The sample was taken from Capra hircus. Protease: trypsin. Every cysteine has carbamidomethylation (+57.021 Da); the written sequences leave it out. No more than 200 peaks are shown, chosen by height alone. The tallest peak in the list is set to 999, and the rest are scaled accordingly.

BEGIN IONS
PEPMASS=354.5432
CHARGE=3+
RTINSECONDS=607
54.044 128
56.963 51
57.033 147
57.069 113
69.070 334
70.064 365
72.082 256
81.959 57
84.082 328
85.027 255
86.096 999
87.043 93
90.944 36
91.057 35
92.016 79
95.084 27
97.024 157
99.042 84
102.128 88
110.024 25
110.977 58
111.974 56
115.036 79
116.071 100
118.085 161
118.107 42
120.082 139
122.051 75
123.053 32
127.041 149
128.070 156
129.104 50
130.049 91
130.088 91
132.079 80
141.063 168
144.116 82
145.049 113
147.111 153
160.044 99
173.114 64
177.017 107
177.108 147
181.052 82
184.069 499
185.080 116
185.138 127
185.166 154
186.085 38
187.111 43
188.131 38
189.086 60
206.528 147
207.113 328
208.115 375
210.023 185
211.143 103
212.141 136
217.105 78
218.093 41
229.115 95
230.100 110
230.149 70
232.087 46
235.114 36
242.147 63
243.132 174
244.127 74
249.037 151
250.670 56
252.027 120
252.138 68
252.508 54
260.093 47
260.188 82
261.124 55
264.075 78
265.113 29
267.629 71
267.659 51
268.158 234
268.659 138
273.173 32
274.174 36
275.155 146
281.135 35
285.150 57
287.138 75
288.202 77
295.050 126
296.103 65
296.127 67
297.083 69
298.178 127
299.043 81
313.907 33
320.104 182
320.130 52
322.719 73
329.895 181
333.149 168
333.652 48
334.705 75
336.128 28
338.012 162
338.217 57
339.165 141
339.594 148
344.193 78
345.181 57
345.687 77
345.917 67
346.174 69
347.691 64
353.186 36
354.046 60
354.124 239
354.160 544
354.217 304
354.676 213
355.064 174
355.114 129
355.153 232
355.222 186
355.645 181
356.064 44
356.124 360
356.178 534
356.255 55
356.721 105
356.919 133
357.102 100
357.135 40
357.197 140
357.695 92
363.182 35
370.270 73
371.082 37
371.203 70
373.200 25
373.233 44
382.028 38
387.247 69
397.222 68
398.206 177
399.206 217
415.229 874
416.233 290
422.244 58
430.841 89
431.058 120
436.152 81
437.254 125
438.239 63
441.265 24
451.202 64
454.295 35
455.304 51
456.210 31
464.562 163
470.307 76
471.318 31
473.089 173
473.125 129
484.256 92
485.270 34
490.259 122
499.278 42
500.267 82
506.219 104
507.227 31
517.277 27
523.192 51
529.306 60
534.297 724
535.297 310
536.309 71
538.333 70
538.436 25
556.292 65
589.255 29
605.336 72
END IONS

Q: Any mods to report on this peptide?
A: No, nothing to report.

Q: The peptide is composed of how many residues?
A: Residues: 9.

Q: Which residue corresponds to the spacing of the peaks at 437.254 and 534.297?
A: The difference is 97.043, which corresponds to proline (P), residue mass 97.053.

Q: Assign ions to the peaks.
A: {"437.25": "y3 +YVR", "534.30": "y4 +P", "267.66": "y4++", "230.15": "b2 +KT", "344.19": "b3 +N", "415.23": "b4 +A", "208.12": "b4++", "517.28": "y4-NH3", "212.14": "b2-H2O", "397.22": "b4-H2O", "398.21": "b4-NH3", "70.06": "immonium P", "72.08": "immonium V", "84.08": "immonium K-NH3", "86.10": "immonium L/I", "416.23": "b4 13C", "535.30": "y4 13C"}

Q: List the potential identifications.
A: KTNAIPYVR [85%]

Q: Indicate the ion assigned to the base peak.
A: m/z 86.096 is immonium L/I: the immonium ion of leucine or isoleucine.